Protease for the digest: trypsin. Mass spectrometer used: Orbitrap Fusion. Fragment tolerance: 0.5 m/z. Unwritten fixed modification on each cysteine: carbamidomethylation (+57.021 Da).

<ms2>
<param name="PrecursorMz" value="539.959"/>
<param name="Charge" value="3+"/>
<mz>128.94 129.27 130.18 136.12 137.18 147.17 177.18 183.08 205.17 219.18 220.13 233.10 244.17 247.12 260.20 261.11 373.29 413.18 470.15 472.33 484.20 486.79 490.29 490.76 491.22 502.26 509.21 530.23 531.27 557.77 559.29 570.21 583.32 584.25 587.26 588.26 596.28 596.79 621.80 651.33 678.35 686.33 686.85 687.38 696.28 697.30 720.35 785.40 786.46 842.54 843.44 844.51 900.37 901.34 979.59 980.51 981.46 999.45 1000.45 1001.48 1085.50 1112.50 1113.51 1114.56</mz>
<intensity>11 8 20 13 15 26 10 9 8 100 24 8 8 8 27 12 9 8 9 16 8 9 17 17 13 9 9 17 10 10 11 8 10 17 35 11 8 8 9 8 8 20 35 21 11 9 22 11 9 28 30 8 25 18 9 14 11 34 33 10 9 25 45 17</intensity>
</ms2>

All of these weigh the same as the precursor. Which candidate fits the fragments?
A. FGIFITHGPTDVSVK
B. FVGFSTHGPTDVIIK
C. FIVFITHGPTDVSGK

Select B (FVGFSTHGPTDVIIK).

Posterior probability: 99%
Fragment assignments: y1 = 147.17 | y2 = 260.20 | y3 = 373.29 | y4 = 472.33 | y5 = 587.26 | y7 = 785.40 | y8 = 842.54 | y9 = 979.59 | y9^2+ = 490.76 | y11^2+ = 584.25 | y13^2+ = 686.85 | b2 = 247.12 | a2 = 219.18 | y5 isotope = 588.26